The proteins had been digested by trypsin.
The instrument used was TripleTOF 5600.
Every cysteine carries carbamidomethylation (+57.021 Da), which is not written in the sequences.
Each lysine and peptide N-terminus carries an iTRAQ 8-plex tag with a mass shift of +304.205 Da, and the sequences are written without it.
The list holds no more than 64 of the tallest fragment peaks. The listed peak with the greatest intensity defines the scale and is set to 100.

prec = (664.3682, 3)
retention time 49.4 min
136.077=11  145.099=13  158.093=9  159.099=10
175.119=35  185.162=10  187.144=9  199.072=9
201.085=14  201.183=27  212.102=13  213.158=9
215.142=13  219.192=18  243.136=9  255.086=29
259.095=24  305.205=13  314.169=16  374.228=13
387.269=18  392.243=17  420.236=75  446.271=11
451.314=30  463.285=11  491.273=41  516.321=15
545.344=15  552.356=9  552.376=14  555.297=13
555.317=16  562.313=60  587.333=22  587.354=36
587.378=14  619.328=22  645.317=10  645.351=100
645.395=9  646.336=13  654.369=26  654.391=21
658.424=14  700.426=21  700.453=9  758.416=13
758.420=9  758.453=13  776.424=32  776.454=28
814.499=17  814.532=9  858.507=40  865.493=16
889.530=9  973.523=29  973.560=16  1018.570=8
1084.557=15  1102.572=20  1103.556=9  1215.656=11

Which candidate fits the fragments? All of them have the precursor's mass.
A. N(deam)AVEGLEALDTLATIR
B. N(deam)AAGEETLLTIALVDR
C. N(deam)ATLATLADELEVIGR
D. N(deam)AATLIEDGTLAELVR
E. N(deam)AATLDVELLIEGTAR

D
The matched b and y ions number 5 for A, 5 for B, 5 for C, 15 for D and 6 for E.

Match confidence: very strong, 99%
Fragment annotation:
- 158.093: y1-17
- 175.119: y1
- 201.085: int(AE)
- 213.158: int(LV)
- 314.169: int(LAE)
- 387.269: y3
- 392.243: a1
- 420.236: b1
- 463.285: a2
- 491.273: b2
- 516.321: y4
- 562.313: b3
- 587.354: y5
- 645.351: b4-18
- 646.336: b4-17
- 700.426: y6
- 758.420: b5-18
- 776.454: b5
- 858.507: y8
- 889.530: b6
- 973.523: y9
- 1018.570: b7
- 1084.557: y10-18
- 1102.572: y10
- 1215.656: y11